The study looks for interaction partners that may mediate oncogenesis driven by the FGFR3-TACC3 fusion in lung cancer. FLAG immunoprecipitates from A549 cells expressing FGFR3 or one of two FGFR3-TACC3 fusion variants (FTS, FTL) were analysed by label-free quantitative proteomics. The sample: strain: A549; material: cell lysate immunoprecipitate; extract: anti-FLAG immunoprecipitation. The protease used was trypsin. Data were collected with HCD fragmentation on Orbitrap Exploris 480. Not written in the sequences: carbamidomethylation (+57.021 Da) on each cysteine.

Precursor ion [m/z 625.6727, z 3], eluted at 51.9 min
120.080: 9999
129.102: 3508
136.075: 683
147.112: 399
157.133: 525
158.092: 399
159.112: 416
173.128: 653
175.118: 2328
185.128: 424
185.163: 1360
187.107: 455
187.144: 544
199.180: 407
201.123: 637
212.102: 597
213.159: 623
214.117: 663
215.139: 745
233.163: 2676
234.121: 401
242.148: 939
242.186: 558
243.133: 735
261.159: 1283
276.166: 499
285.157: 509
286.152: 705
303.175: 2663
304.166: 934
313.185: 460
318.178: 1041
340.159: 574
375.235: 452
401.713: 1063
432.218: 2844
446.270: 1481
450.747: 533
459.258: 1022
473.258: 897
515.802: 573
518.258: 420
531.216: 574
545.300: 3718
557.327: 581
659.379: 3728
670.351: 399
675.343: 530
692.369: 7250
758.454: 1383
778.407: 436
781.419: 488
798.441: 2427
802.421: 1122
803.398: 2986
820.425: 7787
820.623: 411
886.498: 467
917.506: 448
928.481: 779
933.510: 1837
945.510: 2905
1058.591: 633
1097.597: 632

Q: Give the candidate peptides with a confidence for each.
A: FLGFVVDPNQVNVAVTR
Estimated confidence: 99%

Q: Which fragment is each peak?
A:
- 175.118: y1+ +R
- 276.166: y2+ +T
- 375.235: y3+ +V
- 446.270: y4+ +A
- 659.379: y6+ +NV
- 758.454: y7+ +V
- 886.498: y8+ +Q
- 1097.597: y10+ +PN
- 261.159: b2+ +FL
- 318.178: b3+ +G
- 778.407: b7+
- 158.092: y1-NH3+
- 233.163: a2+
- 304.166: internal-GFV
- 313.185: internal-VNV
- 340.159: internal-PNQ
- 120.080: immonium F